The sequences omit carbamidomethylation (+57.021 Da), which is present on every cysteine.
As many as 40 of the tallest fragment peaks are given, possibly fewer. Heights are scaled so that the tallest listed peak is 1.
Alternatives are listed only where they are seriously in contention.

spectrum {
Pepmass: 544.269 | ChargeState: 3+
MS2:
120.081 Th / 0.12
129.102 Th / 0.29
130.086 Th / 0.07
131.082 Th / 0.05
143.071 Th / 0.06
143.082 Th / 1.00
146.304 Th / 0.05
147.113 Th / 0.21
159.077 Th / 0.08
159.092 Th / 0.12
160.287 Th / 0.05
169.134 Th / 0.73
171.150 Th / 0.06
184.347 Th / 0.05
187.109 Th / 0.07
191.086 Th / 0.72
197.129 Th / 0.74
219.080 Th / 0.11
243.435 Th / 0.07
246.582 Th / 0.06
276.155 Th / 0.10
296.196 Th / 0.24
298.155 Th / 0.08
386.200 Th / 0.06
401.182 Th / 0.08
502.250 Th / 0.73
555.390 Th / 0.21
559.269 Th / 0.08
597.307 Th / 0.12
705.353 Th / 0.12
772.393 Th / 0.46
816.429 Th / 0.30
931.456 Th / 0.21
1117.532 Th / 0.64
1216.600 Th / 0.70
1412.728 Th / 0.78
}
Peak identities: 1412.73 is y11, 197.13 is int(PV), 502.25 is y4, 169.13 is int(PV-CO), 191.09 is a2, 1216.60 is y9, 1117.53 is y8, 772.39 is y12++, 816.43 is y6, 129.10 is y1-H2O, 296.20 is int(PVV), 147.11 is y1, 931.46 is y7, 159.09 is immonium W, 597.31 is int(PVVWD), 219.08 is b2, 276.16 is y2, 559.27 is y8++, 401.18 is int(VWD), 130.09 is y1-NH3
Proposed sequence: SMPVVWDWKPEEK, probability 99%
Mods: none
Theoretical neutral mass: 1629.7861 Da
Matched intensity: 77%
Backbone bonds with an ion: 9 of 12

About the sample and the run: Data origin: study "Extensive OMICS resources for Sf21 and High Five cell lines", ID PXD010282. Species in the dataset: Spodoptera frugiperda and Trichoplusia ni. Sample details: strain: High Five; material: cells; extract: tryptic peptides, high pH reversed-phase prefractionated; method: MaxQuant Andromeda peak list, HCD FTMS. The digesting enzyme was trypsin. Fragment m/z values are singly charged equivalents where a charge could be assigned, and as recorded otherwise.